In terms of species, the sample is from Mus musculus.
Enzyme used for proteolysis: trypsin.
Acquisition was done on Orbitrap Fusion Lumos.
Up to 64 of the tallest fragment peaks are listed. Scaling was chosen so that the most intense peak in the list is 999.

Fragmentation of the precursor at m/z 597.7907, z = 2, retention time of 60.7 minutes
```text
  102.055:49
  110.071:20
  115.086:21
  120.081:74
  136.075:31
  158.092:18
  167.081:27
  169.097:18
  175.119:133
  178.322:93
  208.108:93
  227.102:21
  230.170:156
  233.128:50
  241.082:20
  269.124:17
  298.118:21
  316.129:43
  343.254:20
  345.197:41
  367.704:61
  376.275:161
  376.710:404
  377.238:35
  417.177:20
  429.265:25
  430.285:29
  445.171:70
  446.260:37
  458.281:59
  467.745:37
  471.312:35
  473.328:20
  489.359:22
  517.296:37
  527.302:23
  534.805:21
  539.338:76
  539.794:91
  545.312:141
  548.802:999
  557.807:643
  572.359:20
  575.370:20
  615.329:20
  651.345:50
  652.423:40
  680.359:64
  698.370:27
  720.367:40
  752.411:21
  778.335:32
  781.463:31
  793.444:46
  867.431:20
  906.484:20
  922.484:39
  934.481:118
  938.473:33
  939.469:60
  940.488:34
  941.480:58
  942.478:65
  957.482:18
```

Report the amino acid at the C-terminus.
Residue: arginine (R).

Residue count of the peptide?
Its length is 7 residues.

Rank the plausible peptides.
(+229.16)-FS(+79.97)AYLER (confidence 99%)

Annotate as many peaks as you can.
mz,ion
175.119,y1
651.345,y5
377.238,b1
778.335,b4
158.092,y1-17
720.367,y6-98
446.260,b2-98
517.296,b3-98
680.359,b4-98
793.444,b5-98
922.484,b6-98
548.802,prec-98^2
102.055,imm(E)
120.081,imm(F)
136.075,imm(Y)
230.170,whole tag

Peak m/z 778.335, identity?
The identity of the m/z 778.335 peak is b4: the first 4 residues (FSAY), charge 1+.